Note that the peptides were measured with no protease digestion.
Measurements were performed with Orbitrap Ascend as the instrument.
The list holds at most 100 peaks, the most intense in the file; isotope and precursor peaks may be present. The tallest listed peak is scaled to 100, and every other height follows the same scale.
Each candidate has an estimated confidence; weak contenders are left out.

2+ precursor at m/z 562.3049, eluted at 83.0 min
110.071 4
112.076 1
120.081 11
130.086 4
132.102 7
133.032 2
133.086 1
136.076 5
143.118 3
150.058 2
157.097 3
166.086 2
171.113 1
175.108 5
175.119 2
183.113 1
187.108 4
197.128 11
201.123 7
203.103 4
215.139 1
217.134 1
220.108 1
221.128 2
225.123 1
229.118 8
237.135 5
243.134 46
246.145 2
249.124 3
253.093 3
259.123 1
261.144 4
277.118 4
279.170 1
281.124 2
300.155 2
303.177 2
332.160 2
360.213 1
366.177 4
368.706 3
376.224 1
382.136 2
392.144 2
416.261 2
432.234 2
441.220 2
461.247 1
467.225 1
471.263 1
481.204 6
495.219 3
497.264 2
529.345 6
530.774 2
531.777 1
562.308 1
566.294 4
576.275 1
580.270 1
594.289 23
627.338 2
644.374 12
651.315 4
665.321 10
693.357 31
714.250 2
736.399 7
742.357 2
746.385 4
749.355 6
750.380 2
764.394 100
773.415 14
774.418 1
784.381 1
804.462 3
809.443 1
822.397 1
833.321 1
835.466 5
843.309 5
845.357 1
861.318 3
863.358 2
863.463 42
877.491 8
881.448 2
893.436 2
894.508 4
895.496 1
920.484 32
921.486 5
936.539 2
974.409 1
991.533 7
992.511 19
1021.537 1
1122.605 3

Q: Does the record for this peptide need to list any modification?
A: Modifications to report: none.

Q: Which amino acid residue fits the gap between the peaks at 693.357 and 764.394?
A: The spacing comes out at 71.037. That corresponds to alanine (A), residue mass 71.037.

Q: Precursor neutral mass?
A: The value is 1122.595 Da, the product of (m/z − 1.00728) and 2.

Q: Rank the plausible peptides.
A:
* VHEDIVAVEL - 99%

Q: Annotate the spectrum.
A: 764.39 = b7; 243.13 = y2-H2O; 863.46 = b8; 693.36 = b6; 594.29 = b5; 992.51 = b9; 229.12 = int(DI); 201.12 = int(DI-CO); 736.40 = a7; 132.10 = y1; 481.20 = b4; 237.14 = b2; 835.47 = a8; 566.29 = a5; 261.14 = y2; 366.18 = b3; 110.07 = immonium H; 746.39 = b7-H2O; 143.12 = int(VA-CO); 495.22 = int(HEDI); 300.16 = int(AVE); 382.14 = int(HED); 432.23 = b8++; 360.21 = y3; 576.28 = b5-H2O; 562.31 = precursor++; 171.11 = int(VA)

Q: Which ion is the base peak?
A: Assignment for m/z 764.394: b7, i.e. the first 7 residues (VHEDIVA), charge 1+.

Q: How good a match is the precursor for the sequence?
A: Calculated m/z 562.3033 implies an error of +2.8 ppm.

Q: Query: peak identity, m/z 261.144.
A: The signal at m/z 261.144 is annotated y2: the last 2 residues (EL), charge 1+.